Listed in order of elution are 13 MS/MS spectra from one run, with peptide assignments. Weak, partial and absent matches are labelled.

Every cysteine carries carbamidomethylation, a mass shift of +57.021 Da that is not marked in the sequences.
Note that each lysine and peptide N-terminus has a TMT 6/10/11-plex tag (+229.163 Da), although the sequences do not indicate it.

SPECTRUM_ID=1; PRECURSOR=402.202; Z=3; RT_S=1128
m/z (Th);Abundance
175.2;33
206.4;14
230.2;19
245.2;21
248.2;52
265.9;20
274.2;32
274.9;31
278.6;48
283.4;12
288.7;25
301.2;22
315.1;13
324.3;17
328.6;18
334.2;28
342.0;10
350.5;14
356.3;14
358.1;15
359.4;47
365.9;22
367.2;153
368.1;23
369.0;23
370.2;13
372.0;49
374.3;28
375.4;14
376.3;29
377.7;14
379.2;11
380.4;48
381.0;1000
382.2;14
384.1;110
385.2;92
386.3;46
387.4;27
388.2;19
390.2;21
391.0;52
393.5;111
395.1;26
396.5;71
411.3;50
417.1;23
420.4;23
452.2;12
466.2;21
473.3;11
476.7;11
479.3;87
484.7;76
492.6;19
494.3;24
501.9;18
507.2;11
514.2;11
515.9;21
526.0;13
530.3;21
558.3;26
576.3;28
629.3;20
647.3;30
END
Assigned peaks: 411.3 y3, 175.2 y1, 274.2 y2, 647.3 b3, 576.3 b2, 466.2 b5++
Possible sequences: {"WCAM(ox)HVR": "good, 90%"}
Formula: C49[13C]4H82N15[15N]O12S2; Theoretical neutral mass: 1203.5844 Da; Neutral mass: 1203.584 Da

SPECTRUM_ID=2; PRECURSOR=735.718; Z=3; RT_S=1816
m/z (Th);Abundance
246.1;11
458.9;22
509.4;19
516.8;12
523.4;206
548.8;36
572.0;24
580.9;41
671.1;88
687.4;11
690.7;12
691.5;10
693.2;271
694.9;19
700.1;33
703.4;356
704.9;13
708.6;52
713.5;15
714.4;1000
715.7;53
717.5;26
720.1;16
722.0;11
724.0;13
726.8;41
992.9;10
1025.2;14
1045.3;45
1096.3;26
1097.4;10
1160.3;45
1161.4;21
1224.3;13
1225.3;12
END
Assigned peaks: 523.4 b5++, 580.9 y10++, 458.9 b4++
Possible sequences: {"EEKAEPPQAM(ox)NALM(ox)R": "good, 90%"}
Formula: C87[13C]8H159N23[15N]2O30S2; Theoretical neutral mass: 2204.1335 Da; Neutral mass: 2204.132 Da

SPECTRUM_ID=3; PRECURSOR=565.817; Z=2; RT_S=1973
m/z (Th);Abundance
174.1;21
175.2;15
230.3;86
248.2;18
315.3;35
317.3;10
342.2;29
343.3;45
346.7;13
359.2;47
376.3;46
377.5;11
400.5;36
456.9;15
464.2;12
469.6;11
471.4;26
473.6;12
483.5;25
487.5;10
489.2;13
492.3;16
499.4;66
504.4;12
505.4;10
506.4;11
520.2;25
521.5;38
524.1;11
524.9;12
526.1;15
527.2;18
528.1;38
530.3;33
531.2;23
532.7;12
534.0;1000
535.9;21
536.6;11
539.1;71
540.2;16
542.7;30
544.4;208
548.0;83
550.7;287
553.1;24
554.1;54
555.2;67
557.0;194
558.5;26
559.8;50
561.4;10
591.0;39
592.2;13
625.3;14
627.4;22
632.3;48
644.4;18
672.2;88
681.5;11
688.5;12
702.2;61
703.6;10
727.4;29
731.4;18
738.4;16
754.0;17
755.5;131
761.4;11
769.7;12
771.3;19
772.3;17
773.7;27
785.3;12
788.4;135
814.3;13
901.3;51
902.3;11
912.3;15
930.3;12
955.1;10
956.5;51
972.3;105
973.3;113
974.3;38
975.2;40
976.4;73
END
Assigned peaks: 557.0 p-H2O++, 788.4 b4, 499.4 y4, 956.5 b6, 632.3 b3, 343.3 y3
Possible sequences: {"SWERAPR": "fair, 80%", "anything else": "speculative, 20%"}
Neutral mass: 1129.619 Da

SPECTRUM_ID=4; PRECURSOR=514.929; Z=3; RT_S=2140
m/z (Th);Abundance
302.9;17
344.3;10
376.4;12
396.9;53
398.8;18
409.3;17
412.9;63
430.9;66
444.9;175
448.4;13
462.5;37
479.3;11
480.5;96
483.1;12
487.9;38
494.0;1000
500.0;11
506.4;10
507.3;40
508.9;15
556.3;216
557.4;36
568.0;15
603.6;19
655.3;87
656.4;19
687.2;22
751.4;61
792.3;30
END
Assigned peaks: 494.0 b6++, 556.3 y4, 444.9 b5++, 655.3 y5, 751.4 b4, 396.9 y6++, 507.3 b2, 557.4 y4 M+1, 656.4 y5 M+1
Possible sequences: {"NYPM(ox)HVFAYR": "firm, 99%"}
Formula: C69[13C]4H104N17[15N]O17S; Theoretical neutral mass: 1541.7652 Da; Neutral mass: 1541.765 Da

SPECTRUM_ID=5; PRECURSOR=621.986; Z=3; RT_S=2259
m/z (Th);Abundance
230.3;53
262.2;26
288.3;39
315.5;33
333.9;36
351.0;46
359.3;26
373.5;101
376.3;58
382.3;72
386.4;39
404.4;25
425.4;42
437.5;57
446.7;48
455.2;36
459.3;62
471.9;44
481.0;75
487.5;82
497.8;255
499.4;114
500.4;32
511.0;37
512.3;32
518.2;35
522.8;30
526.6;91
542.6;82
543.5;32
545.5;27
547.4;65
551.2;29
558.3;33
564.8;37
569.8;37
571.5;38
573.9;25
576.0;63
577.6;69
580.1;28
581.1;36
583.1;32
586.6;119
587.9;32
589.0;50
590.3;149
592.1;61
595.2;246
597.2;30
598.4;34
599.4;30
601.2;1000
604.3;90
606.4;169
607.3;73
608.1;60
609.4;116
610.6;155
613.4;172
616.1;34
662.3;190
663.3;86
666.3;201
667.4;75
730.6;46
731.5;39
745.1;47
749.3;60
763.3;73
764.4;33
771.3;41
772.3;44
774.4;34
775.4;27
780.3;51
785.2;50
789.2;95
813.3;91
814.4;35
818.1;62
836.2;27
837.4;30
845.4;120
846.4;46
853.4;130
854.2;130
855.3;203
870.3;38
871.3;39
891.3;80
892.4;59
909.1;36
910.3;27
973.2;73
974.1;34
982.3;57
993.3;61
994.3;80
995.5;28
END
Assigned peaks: 666.3 y6, 662.3 b4, 845.4 b13++, 609.4 y5, 499.4 b3, 789.2 b12++, 526.6 b7++, 813.3 y7, 663.3 b4 M+1, 667.4 y6 M+1, 763.3 b5, 386.4 b2, 288.3 y2, 814.4 y7 M+1, 764.4 b5 M+1, 500.4 b3 M+1, 512.3 y4
Possible sequences: {"VGLYTQCM(ox)GPSHLR": "firm, 99%"}
Formula: C77[13C]4H131N22[15N]O23S2; Theoretical neutral mass: 1862.9334 Da; Neutral mass: 1862.936 Da

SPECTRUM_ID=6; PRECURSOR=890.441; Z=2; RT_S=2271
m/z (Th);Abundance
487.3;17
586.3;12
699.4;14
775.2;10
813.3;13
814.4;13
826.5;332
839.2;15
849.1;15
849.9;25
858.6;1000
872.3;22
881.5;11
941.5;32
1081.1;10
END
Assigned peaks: 941.5 b7
Possible sequences: {"AGEVINQPM(ox)MM(ox)AAR": "speculative, 30%", "AGEVINQPM(ox)M(ox)MAAR": "speculative, 30%", "AGEVINQPMM(ox)M(ox)AAR": "speculative, 30%"}
The site of the modification is ambiguous.
Neutral mass: 1778.867 Da

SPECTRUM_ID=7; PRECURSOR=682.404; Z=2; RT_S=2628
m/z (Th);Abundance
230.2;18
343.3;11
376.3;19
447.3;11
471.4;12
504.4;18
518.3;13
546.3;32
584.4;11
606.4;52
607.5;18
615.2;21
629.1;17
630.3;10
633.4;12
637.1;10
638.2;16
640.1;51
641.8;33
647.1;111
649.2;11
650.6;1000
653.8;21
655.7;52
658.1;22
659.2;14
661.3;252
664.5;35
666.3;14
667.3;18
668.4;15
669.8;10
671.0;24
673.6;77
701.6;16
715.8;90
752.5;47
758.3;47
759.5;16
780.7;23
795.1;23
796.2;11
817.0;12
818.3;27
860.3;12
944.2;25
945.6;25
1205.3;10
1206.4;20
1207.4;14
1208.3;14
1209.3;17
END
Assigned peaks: 673.6 p-H2O++
Possible sequences: {"LQLM(ox)EQK": "good, 90%"}
Formula: C54[13C]8H108N12[15N]2O17S; Theoretical neutral mass: 1362.7947 Da; Neutral mass: 1362.793 Da

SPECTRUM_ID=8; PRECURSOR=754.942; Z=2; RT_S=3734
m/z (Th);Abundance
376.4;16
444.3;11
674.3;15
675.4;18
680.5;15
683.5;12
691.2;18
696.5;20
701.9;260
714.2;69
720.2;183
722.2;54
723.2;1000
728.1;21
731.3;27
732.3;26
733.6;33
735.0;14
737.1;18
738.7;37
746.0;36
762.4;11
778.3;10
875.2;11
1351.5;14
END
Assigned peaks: 746.0 p-H2O++
Possible sequences: {"M(ox)QEISSLVK": "good, 90%"}
Formula: C60[13C]8H119N13[15N]2O20S; Theoretical neutral mass: 1507.8686 Da; Neutral mass: 1507.869 Da

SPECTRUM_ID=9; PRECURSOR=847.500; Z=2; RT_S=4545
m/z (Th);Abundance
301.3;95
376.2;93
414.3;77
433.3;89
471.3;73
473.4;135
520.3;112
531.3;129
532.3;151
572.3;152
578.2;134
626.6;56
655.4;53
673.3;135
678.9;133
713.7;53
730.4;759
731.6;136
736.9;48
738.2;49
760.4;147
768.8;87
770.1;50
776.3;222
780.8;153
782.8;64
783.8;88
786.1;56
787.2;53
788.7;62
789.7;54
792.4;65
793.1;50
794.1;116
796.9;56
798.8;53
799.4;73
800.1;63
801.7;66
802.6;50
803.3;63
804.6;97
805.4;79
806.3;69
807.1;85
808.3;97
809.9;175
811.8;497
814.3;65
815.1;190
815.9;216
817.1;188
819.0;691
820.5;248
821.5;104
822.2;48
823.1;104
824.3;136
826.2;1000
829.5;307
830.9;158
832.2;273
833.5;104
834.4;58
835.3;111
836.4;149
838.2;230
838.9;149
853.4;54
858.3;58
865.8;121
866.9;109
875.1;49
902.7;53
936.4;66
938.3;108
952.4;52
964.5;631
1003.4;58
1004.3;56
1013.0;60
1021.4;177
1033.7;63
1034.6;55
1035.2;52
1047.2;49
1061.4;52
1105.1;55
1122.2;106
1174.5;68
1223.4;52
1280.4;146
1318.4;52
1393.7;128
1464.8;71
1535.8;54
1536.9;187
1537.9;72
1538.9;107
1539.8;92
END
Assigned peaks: 730.4 y5, 964.5 b7, 1021.4 y7, 572.3 b4, 836.4 b6, 673.3 b5, 1393.7 y11, 520.3 y3, 301.3 b1, 376.2 y1, 433.3 y2, 414.3 b2, 471.3 b3, 1174.5 b9, 655.4 b5-H2O, 1061.4 b8
Possible sequences: {"ALGTTYQPLSGK": "firm, 99%"}
Formula: C71[13C]8H130N16[15N]2O22; Theoretical neutral mass: 1692.9816 Da; Neutral mass: 1692.985 Da

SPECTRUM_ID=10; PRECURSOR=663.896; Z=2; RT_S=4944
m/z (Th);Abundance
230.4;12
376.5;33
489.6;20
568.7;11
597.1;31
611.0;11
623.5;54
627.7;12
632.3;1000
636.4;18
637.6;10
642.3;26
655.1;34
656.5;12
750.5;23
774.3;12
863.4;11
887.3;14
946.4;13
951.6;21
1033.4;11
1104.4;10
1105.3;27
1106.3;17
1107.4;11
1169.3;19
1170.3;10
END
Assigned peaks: 655.1 p-H2O++, 376.5 y1, 750.5 y4, 951.6 b6, 489.6 y2, 636.4 y3
Possible sequences: {"SM(ox)LNFLK": "good, 90%"}
Formula: C55[13C]8H105N11[15N]2O15S; Theoretical neutral mass: 1325.7783 Da; Neutral mass: 1325.777 Da

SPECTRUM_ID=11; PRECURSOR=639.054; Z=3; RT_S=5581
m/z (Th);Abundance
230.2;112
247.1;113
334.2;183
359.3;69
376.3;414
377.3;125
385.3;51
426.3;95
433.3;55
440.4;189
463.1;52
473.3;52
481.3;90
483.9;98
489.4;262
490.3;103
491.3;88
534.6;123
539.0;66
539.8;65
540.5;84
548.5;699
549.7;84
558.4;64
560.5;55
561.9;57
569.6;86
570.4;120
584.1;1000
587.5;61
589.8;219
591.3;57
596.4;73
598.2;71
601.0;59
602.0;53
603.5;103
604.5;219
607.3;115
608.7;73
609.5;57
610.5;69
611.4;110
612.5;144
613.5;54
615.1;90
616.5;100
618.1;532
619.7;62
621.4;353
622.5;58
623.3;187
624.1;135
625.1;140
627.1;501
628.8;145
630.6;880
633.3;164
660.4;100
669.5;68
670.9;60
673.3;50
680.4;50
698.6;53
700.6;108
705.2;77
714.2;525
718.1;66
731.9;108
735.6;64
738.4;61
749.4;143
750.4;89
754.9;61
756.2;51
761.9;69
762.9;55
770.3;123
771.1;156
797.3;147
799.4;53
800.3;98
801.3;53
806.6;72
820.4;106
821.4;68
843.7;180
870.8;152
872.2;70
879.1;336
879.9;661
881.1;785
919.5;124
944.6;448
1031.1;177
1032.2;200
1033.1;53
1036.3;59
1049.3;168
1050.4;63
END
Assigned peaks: 584.1 b6++, 548.5 b5++, 714.2 b8++, 376.3 y1, 489.4 y2, 440.4 b3++, 633.3 p-H2O+++, 749.4 y4, 377.3 y1 M+1, 820.4 y5, 490.3 y2 M+1, 483.9 b4++, 821.4 y5 M+1
Possible sequences: {"YKESEALFLK": "firm, 99%"}
Formula: C82[13C]12H150N15[15N]3O23; Theoretical neutral mass: 1914.1435 Da; Neutral mass: 1914.140 Da

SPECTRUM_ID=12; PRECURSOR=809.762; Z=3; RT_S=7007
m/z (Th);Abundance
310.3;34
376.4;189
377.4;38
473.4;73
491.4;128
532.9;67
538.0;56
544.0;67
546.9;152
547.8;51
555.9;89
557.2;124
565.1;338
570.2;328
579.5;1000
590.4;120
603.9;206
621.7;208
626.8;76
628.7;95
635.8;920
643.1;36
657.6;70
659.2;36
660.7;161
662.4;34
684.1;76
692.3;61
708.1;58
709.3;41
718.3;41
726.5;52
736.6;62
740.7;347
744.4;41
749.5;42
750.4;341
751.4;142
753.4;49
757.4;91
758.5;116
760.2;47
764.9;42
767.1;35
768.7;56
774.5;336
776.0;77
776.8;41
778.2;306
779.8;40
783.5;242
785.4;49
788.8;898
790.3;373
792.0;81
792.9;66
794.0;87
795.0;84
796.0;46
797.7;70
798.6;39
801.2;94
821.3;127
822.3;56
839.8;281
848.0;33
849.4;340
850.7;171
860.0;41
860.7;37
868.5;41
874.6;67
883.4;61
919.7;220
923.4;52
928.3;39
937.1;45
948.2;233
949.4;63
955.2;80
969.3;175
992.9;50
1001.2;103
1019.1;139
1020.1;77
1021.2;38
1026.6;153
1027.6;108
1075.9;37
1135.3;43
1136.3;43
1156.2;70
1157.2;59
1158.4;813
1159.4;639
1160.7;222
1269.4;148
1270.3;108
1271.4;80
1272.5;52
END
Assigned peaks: 635.8 b9++, 790.3 b12++, 740.7 b11++, 750.4 y4, 849.4 y5, 839.8 b13++, 919.7 b14++, 376.4 y1, 969.3 b15++, 1026.6 b16++, 751.4 y4 M+1, 491.4 y2, 821.3 b5, 590.4 y3, 692.3 b4, 822.3 b5 M+1, 868.5 y13++, 377.4 y1 M+1
Possible sequences: {"GM(ox)EEEPTHLPLVVCVDK": "firm, 99%"}
Formula: C100[13C]8H177N23[15N]2O33S2; Theoretical neutral mass: 2426.2591 Da; Neutral mass: 2426.264 Da

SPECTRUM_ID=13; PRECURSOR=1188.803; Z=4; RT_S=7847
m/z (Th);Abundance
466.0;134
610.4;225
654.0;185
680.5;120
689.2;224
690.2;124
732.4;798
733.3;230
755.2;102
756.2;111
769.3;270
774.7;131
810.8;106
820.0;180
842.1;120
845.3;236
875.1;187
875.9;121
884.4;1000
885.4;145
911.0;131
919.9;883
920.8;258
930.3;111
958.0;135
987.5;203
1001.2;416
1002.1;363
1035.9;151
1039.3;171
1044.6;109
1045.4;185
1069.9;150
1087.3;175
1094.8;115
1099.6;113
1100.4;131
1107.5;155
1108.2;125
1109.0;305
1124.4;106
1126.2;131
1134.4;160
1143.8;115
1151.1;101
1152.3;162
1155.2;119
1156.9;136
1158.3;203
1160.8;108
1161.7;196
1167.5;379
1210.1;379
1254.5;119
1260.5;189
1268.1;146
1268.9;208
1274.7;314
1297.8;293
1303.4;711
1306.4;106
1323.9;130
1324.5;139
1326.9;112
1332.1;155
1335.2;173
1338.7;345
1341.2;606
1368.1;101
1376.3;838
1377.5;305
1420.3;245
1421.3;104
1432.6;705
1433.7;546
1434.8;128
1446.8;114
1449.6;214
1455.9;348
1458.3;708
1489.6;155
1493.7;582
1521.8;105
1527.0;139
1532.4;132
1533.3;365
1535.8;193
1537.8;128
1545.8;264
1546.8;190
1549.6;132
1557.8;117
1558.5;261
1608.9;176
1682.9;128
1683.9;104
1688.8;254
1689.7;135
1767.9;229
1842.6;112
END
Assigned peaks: 884.4 b11++, 919.9 b12++, 1376.3 y23++, 732.4 y6, 1303.4 b29+++, 1432.6 y12, 1341.2 b30+++, 1433.7 y12 M+1, 1210.1 b17++, 1167.5 y19++, 1455.9 b21++, 1338.7 b19++, 1274.7 b18++, 1109.0 b15++, 769.3 b9++, 1545.8 y13, 1420.3 b20++, 845.3 y7, 733.3 y6 M+1, 1767.9 b11, 610.4 b6++, 1535.8 b22++, 1546.8 y13 M+1, 654.0 b7++, 820.0 b10++, 466.0 b4++, 1682.9 y14, 1537.8 b9, 842.1 y14++, 1557.8 y26++, 1446.8 b21-H2O++, 1683.9 y14 M+1
Possible sequences: {"TKLECESACTEAYSQSDEQYACHLGCQNQLPFAELR": "firm, 99%"}
Formula: C194[13C]8H313N53[15N]2O69S4; Theoretical neutral mass: 4751.1766 Da; Neutral mass: 4751.183 Da

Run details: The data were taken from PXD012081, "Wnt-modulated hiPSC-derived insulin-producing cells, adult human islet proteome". The sample was sourced from Homo sapiens. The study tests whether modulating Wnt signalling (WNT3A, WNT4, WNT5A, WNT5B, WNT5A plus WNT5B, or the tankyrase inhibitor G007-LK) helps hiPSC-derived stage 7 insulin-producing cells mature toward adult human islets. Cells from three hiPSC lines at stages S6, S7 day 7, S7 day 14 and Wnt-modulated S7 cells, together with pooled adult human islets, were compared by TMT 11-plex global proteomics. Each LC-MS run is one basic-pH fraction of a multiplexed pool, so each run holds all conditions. Sample details: run type: fraction series; material: hiPSC-derived pancreatic endocrine cells and adult pancreatic islets (mixed in TMT pool); extract: basic pH reversed-phase peptide fraction. Digestion was done with trypsin. The spectra come from Orbitrap Fusion, and fragmentation was by CID. Low-resolution MS/MS; allow 0.5 m/z on fragment masses.